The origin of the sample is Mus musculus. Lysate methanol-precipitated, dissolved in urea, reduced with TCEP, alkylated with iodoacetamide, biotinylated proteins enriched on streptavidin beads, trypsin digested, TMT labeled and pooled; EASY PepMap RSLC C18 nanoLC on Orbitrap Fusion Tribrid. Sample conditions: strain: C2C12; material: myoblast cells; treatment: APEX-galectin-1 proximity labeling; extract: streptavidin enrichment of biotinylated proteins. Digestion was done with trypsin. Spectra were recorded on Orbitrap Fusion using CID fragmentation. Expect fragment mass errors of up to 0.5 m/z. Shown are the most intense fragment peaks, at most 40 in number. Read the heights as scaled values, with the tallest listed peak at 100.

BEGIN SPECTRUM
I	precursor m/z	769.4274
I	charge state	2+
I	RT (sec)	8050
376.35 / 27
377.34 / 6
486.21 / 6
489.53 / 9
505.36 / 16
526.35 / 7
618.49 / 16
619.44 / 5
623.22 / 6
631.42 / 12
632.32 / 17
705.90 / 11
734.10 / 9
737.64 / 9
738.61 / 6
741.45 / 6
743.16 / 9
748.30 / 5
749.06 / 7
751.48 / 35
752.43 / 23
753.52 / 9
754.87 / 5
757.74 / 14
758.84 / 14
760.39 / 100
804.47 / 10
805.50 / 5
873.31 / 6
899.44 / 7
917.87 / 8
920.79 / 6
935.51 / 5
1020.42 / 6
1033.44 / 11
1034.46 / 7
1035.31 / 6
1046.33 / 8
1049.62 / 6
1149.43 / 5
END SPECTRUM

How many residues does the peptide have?
10 residues long.

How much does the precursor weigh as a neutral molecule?
Result 1536.840 Da; calc: (m/z − 1.00728) × 2.

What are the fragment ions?
376.35 y1 +K(tmt); 505.36 y2 +E; 618.49 y3 +L; 804.47 y4 +W; 1020.42 y6 +DT; 631.42 y8^2 +LQ; 1033.44 b8; 760.39 precursor-H2O^2; 377.34 y1 iso1; 619.44 y3 iso1; 805.50 y4 iso1; 1034.46 b8 iso1

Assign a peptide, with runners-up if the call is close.
YLLQDTWLEK(tmt) (prob. 0.99)

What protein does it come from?
ERO1-like protein alpha (Ero1a, Q8R180), residues 262 to 271.

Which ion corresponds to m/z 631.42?
Identity of m/z 631.42: y8^2 - the last 8 residues (LQDTWLEK), charge 2+.